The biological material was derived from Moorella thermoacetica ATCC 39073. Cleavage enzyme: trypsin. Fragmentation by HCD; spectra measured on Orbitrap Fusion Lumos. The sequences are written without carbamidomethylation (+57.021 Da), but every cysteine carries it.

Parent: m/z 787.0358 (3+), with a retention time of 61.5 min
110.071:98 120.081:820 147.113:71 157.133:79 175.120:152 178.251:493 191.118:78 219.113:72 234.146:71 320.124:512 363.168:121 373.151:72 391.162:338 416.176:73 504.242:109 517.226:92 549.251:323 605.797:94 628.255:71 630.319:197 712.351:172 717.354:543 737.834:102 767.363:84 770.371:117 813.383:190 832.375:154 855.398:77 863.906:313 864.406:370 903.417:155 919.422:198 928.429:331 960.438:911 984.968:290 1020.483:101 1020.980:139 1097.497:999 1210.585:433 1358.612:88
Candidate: GDFALETSDNVIHGADSPASAER
Certainty: 99%
PTMs: none | Calculated monoisotopic mass: 2358.0724 Da | Intensity explained: 87% | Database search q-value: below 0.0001 | Precursor neutral mass: 2358.086 Da
Assigned peaks:
imm(H): 110.071
imm(F): 120.081
y(1): 175.120
internal-FA-CO: 191.118
internal-FA: 219.113
b(3): 320.124
a(4): 363.168
b(4)-H2O: 373.151
b(4): 391.162
internal-SDNV: 416.176
b(5): 504.242
y(11)++: 549.251
y(12)++: 605.797
y(6): 630.319
y(14)++: 712.351
y(7): 717.354
y(16)++: 813.383
y(8): 832.375
y(17)-NH3++: 855.398
y(17)++: 863.906
y(17)++ isotope: 864.406
y(9): 903.417
y(18)-H2O++: 919.422
y(18)++: 928.429
y(10): 960.438
y(19)++: 984.968
y(20)++: 1020.483
y(20)++ isotope: 1020.980
y(11): 1097.497
y(12): 1210.585